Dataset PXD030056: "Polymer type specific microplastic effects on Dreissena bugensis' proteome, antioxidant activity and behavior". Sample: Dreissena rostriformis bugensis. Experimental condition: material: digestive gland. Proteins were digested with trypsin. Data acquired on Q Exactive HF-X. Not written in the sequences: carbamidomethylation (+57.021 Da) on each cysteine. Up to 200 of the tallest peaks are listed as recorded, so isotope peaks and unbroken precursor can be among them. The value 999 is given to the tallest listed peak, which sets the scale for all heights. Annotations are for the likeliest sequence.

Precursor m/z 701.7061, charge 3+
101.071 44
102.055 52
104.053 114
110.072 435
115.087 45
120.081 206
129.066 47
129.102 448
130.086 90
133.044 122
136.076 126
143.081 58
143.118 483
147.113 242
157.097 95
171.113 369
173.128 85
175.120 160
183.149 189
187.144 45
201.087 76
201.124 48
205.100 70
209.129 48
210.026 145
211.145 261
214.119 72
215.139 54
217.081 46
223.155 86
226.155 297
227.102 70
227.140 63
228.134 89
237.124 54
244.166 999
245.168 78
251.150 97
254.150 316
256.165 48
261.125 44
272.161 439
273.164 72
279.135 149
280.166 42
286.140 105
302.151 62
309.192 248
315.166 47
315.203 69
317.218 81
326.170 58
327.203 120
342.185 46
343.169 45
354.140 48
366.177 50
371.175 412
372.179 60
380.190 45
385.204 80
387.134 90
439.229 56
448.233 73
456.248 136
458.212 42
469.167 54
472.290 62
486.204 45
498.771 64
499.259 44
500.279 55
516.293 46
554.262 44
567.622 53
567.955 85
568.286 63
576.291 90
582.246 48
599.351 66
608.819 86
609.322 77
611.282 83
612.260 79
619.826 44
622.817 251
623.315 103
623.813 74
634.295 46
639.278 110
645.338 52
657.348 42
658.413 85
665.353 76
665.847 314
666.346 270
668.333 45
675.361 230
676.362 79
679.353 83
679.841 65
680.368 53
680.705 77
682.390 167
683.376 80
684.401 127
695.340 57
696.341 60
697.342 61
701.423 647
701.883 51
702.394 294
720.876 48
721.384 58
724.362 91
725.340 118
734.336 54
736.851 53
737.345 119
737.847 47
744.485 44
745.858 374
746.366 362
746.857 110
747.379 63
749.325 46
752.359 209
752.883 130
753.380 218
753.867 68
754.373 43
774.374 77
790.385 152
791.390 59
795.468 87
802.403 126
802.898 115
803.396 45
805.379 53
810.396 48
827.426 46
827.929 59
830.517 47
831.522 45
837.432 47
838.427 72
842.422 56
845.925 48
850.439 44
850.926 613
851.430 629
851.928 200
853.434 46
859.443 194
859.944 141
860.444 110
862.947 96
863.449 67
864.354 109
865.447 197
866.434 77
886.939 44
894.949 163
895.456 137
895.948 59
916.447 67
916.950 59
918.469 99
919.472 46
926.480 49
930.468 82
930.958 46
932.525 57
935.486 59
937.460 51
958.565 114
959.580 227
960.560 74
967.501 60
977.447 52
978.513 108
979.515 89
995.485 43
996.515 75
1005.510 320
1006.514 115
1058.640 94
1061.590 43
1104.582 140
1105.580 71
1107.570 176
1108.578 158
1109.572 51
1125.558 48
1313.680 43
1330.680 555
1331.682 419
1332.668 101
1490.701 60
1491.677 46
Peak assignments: 147.113 (y1 +K) | 244.166 (y2 +P) | 315.203 (y3 +A) | 500.279 (y5 +NA) | 599.351 (y6 +V) | 996.515 (y9 +HIM[Oxidation]) | 498.771 (y9^2) | 1125.558 (y10 +E) | 619.826 (y11^2 +I) | 171.113 (b2 +GL) | 286.140 (b3 +D) | 639.278 (b6 +TDH) | 752.359 (b7 +L) | 865.447 (b8 +I) | 978.513 (b9 +I) | 1107.570 (b10 +E) | 622.817 (b11^2 +H) | 679.353 (b12^2 +I) | 752.883 (b13^2 +M[Oxidation]) | 802.403 (b14^2 +V) | 859.443 (b15^2 +N) | 894.949 (b16^2 +A) | 930.468 (b17^2 +A) | 129.102 (y1-18) | 130.086 (y1-17) | 226.155 (y2-18) | 227.140 (y2-17) | 682.390 (y7-64) | 795.468 (y8-64) | 734.336 (b7-18) | 850.439 (b15-18^2) | 850.926 (b15-17^2) | 143.118 (a2) | 611.282 (a6) | 724.362 (a7) | 680.368 (parent-64^3) | 354.140 (internal TDH) | 366.177 (internal DHL) | 469.167 (internal DTDH) | 102.055 (immonium E) | 104.053 (immonium M) | 110.072 (immonium H) | 245.168 (y2 isotope) | 623.315 (b11^2 isotope) | 623.813 (b11^2 2nd isotope) | 680.705 (parent-64^3 isotope) | 753.380 (b13^2 isotope) | 802.898 (b14^2 isotope) | 803.396 (b14^2 2nd isotope) | 851.430 (b15-17^2 isotope) | 851.928 (b15-17^2 2nd isotope) | 859.944 (b15^2 isotope) | 860.444 (b15^2 2nd isotope) | 895.456 (b16^2 isotope) | 979.515 (b9 isotope) | 1108.578 (b10 isotope) | 1109.572 (b10 2nd isotope)
Suggested sequence: GLDTDHLIIEHIM[Oxidation]VNAAPK (prob. 0.90)
Chemical formula: C92H151N25O29S | Mass error: +6.4 ppm | Protein: Large ribosomal subunit protein uL22 (DPMN_110398, A0A9D4KBY9) | Neutral mass: 2102.096 Da | Residues the ladder does not order: G1-L2, T4-H6